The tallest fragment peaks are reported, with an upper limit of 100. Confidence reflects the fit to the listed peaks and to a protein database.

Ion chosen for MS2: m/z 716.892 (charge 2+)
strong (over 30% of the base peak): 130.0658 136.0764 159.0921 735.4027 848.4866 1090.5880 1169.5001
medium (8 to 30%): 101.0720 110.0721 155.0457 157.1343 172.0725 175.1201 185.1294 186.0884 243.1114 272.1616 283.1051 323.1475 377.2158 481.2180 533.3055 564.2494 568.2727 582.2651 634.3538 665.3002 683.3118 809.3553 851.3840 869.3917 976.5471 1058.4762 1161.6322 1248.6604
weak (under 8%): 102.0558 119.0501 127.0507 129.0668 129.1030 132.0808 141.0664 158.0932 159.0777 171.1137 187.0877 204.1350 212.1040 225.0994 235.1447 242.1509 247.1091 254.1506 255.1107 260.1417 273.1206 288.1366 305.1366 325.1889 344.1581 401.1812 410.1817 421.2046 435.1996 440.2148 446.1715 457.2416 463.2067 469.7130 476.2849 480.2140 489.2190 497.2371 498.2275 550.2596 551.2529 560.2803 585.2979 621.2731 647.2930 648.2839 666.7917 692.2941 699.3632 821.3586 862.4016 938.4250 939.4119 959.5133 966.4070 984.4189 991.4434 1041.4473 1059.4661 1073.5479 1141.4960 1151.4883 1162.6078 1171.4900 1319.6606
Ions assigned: 175.12 [y1]; 377.22 [y3]; 476.28 [y4]; 533.31 [y5]; 634.35 [y6]; 735.40 [y7]; 848.49 [y8]; 976.55 [y9]; 1090.59 [y10]; 1161.63 [y11]; 1248.66 [y12]; 185.13 [b2]; 272.16 [b3]; 457.24 [b5]; 585.30 [b6]; 158.09 [y1-NH3]; 959.51 [y9-NH3]; 254.15 [b3-H2O]; 325.19 [b4-H2O]; 440.21 [b5-NH3]; 568.27 [b6-NH3]; 157.13 [a2]; 255.11 [internal-SAN-H2O]; 273.12 [internal-SAN]; 344.16 [internal-ASAN]; 401.18 [internal-SANQ]; 101.07 [imm Q]
Assignment: IASANQLTTGVTTR [0.99]
Modifications: none
Molecular formula: C59H105N19O22
Calculated mass: 1431.7682 Da
Intensity explained: 40%
Backbone bonds with an ion: 11 of 13
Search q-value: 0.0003
From protein: LPS-assembly protein LptD (lptD, A0A7H8UA62)
Residues: 552-565
Order not shown by the fragments: I1-A2

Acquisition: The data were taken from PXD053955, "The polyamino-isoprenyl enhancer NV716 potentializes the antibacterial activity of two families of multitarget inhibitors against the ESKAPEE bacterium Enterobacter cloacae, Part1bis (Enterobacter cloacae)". Sample from Enterobacter cloacae. Conditions of this sample: strain: ATCC 23355; material: cell lysate; extract: streptavidin enrichment of click-labelled proteins. Enzymatic digestion was performed using trypsin. Acquired on Q Exactive Plus. Where isotope peaks gave a fragment's charge, it was converted to its singly charged m/z.